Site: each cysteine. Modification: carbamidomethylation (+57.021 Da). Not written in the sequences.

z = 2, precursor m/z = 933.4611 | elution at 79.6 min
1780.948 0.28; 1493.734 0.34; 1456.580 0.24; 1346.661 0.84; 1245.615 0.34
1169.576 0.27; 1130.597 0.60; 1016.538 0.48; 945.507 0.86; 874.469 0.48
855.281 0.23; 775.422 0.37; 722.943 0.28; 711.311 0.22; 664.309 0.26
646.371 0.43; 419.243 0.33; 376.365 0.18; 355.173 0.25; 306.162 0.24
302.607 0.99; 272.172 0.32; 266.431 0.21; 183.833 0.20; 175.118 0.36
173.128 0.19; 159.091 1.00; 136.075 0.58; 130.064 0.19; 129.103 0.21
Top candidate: VSWFTDNAAVEGVAFPR, probability 99%
Chemical formula: C86H124N22O25
Monoisotopic mass: 1864.9108 Da
Bonds covered: 12 of 16
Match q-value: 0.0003
Organism: Aspergillus brasiliensis
Residues the ladder does not order: V1-W3, G12-A14
Fragment annotation: 175.118 (y1); 272.172 (y2); 419.243 (y3); 646.371 (y6); 775.422 (y7); 874.469 (y8); 945.507 (y9); 1016.538 (y10); 1130.597 (y11); 1245.615 (y12); 1346.661 (y13); 1493.734 (y14); 355.173 (b3-H2O); 159.091 (immonium W)

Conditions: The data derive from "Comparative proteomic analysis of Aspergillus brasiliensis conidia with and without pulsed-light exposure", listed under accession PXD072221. The sample material stems from Aspergillus brasiliensis CBS 101740. Recorded for this sample: strain: CBS 101740; material: conidia; treatment: untreated control; dose: 0 J/cm2. The digestion used trypsin. Mass spectrometer used: Q Exactive HF.